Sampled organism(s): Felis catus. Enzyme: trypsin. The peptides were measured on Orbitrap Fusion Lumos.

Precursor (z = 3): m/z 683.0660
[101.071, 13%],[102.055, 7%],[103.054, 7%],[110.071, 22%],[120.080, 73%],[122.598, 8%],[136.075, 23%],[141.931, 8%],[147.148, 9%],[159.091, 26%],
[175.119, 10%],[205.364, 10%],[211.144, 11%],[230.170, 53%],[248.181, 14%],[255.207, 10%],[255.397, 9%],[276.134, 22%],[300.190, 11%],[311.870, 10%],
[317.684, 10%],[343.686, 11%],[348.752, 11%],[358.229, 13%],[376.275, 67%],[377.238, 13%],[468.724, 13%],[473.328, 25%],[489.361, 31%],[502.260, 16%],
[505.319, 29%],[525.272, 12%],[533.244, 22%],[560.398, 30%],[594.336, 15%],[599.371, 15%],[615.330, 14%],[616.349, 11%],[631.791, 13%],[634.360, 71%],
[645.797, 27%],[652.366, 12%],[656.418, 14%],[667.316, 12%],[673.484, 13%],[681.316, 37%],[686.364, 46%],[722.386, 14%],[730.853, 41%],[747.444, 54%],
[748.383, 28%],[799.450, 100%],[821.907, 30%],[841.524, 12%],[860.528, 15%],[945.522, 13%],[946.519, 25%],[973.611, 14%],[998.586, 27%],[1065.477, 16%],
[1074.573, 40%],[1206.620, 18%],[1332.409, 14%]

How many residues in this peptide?
13 amino acid residues.

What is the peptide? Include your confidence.
[+229.1629]-QQEALFQLLIEEK[+229.1629] - 99%

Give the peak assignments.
{"376.275": "y1", "505.319": "y2", "634.360": "y3", "317.684": "y3++", "747.444": "y4", "860.528": "y5", "973.611": "y6", "358.229": "b1", "615.330": "b3", "686.364": "b4", "799.450": "b5", "946.519": "b6", "1074.573": "b7", "616.349": "y3-H2O", "276.134": "internal-FQ", "101.071": "imm. Q", "102.055": "imm. E", "120.080": "imm. F", "230.170": "tag ion"}